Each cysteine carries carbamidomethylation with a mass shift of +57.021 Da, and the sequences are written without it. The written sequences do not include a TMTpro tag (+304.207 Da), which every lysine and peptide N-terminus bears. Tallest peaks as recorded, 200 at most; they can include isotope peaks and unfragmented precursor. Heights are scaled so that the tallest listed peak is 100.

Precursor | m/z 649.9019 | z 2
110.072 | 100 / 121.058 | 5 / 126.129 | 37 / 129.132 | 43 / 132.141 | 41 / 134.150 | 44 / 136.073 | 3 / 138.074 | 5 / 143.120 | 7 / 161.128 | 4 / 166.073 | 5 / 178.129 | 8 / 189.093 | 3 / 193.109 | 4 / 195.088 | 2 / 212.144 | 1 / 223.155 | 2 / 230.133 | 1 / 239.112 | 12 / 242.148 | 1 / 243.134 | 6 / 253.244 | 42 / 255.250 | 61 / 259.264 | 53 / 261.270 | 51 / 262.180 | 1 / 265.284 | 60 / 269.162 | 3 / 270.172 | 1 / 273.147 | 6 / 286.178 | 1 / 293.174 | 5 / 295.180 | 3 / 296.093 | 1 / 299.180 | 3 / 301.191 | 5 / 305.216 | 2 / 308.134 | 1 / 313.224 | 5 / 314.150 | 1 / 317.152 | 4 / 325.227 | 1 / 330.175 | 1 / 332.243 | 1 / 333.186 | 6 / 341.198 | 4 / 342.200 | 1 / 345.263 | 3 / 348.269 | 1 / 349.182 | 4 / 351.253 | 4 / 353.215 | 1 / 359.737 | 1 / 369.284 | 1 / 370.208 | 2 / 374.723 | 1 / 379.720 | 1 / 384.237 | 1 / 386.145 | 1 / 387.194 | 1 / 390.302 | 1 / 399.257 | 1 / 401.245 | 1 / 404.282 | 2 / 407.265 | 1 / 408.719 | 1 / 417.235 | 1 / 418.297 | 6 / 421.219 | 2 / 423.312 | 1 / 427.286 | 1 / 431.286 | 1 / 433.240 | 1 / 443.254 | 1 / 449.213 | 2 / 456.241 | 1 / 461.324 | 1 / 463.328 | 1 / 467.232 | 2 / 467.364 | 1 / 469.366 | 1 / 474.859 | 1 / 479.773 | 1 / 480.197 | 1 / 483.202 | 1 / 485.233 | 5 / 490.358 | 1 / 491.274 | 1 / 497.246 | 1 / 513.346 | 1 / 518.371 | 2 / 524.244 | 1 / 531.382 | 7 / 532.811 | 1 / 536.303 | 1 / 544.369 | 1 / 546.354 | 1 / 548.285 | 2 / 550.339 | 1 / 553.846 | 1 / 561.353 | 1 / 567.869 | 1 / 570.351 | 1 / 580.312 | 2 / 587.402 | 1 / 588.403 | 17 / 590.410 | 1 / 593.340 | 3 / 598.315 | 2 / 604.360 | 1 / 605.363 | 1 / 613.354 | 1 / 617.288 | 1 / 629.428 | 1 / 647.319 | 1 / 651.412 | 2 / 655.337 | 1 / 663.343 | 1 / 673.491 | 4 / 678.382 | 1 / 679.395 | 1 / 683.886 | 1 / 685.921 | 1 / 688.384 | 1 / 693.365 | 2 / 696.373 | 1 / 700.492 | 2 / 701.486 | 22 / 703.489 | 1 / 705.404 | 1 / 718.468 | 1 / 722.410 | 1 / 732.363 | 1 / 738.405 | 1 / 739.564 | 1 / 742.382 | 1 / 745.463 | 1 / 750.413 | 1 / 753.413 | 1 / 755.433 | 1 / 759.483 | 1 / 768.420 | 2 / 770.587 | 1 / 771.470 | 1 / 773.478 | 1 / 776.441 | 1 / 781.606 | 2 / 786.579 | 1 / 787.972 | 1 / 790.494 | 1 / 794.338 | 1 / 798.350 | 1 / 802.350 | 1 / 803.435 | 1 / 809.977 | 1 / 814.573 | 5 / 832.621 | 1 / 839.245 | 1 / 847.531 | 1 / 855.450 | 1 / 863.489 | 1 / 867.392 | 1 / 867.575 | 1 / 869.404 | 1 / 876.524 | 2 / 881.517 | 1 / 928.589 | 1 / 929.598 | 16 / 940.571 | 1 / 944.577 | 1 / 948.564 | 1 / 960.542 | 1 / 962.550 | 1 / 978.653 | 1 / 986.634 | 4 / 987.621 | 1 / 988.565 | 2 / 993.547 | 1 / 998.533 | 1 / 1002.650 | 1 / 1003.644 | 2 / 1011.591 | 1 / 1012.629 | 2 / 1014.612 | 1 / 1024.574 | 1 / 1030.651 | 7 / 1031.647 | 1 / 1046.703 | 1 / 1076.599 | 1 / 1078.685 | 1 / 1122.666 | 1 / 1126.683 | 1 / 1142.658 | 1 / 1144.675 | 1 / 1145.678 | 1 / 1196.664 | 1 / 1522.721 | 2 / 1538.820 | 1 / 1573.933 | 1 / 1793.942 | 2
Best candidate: ILGLLDTHL
Confidence in the match: very high
Calculated mass: 1297.7930 Da
Intensity explained: 42%
Backbone bonds with an ion: 7 of 8
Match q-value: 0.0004
Cleavage: one end was not made by the enzyme
Assigned peaks:
imm(H)	110.07
reporter	126.13
reporter	129.13
reporter	132.14
reporter	134.15
y2	269.16
tag ion	305.22
int. LLD	342.20
y3	370.21
a1	390.30
b1	418.30
y4-H2O	467.23
y4	485.23
b2	531.38
y5-H2O	580.31
b3	588.40
y5	598.32
a4	673.49
b4	701.49
y7-H2O	750.41
y7	768.42
a5	786.58
b5	814.57
y8-H2O	863.49
y8	881.52
b6	929.60
a7	1002.65
b7-H2O	1012.63
b7	1030.65
b7 isotope	1031.65

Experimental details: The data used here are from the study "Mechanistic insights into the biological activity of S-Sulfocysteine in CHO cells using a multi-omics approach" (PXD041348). This one is from Cricetulus griseus. Recorded for this sample: run type: fraction series; strain: CHO-K1 GS; material: cells; extract: tryptic peptides, high pH reversed-phase fraction; fraction: fraction 3. Digest: trypsin. The experiment used timsTOF Pro as its mass spectrometer.